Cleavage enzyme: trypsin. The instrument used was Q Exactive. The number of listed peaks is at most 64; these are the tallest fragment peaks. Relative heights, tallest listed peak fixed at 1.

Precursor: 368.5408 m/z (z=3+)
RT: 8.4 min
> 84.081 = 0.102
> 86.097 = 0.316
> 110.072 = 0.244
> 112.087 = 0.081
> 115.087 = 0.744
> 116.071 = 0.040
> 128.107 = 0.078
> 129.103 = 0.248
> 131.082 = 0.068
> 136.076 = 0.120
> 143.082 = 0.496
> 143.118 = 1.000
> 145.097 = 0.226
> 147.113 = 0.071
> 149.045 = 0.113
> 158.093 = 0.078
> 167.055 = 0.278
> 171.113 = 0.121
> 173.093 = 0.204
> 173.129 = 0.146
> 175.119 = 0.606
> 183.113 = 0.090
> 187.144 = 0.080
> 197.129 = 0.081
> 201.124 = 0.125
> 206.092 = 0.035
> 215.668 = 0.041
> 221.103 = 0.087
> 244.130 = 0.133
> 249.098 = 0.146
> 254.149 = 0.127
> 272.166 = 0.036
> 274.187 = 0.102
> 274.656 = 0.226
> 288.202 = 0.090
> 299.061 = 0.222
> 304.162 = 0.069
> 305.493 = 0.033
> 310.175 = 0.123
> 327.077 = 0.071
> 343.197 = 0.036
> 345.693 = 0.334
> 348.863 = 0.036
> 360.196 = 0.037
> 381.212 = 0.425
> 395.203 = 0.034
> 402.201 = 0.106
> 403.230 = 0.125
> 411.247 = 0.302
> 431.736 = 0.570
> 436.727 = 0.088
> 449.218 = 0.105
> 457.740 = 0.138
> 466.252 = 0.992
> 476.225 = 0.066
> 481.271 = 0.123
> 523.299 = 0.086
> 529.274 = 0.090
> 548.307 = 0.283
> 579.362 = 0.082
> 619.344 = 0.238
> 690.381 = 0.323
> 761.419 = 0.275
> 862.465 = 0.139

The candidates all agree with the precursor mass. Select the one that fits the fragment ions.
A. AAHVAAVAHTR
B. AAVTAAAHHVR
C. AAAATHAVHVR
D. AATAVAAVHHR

Result: B, AAVTAAAHHVR. Looking at matched b and y ions, we get 3 for A, 16 for B, 5 for C and 10 for D.

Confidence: 99%
Interpreted peaks:
175.119: y1
274.187: y2
411.247: y3
548.307: y4
274.656: y4++
619.344: y5
310.175: y5++
690.381: y6
345.693: y6++
761.419: y7
381.212: y7++
862.465: y8
431.736: y8++
481.271: y9++
143.082: b2
343.197: b4
158.093: y1-NH3
115.087: a2
143.118: internal AV-CO
145.097: internal TA-CO
171.113: internal AV
173.093: internal TA
173.129: internal VT-CO
183.113: internal VT-H2O
201.124: internal VT
244.130: internal TAA
110.072: immonium H
112.087: immonium R-NH3